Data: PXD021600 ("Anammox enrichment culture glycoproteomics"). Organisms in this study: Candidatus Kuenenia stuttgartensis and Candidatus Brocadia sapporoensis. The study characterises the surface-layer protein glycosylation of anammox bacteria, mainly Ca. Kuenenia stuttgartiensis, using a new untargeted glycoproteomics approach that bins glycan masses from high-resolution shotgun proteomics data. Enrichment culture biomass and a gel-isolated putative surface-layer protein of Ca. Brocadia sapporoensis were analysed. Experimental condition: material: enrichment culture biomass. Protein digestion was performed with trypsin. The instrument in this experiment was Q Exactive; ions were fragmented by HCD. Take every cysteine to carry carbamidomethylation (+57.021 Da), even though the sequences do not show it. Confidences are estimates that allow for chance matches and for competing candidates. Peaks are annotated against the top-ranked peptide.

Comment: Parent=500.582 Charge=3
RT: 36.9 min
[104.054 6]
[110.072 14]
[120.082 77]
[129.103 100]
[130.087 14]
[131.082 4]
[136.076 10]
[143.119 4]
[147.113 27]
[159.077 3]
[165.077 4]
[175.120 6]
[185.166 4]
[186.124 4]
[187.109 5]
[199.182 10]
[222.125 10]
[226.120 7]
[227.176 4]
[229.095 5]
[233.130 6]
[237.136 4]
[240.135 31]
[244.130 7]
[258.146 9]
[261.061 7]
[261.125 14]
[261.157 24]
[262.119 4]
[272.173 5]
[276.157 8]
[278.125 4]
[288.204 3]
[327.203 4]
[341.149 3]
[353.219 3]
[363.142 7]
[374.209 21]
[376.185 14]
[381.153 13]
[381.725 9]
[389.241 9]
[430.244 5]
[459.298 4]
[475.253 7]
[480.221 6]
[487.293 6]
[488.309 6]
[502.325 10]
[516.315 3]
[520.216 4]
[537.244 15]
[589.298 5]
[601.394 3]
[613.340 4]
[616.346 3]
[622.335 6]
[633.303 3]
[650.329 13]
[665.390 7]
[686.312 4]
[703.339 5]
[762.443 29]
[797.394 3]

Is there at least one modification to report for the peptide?
Negative.

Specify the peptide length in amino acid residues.
13 residues.

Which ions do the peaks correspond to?
147.113 is y1 +K, 261.157 is y2 +N, 131.082 is y2^2+, 376.185 is y3 +D, 475.253 is y4 +V, 589.298 is y5 +N, 703.339 is y6 +N, 381.153 is b3 +NEH, 480.221 is b4 +V, 537.244 is b5 +G, 650.329 is b6 +L, 797.394 is b7 +F, 129.103 is y1-18, 130.087 is y1-17, 244.130 is y2-17, 686.312 is y6-17, 363.142 is b3-18, 520.216 is b5-17, 633.303 is b6-17, 622.335 is a6, 110.072 is H immonium, 120.082 is F immonium

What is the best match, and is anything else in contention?
  NEHVGLFNNVDNK (confident)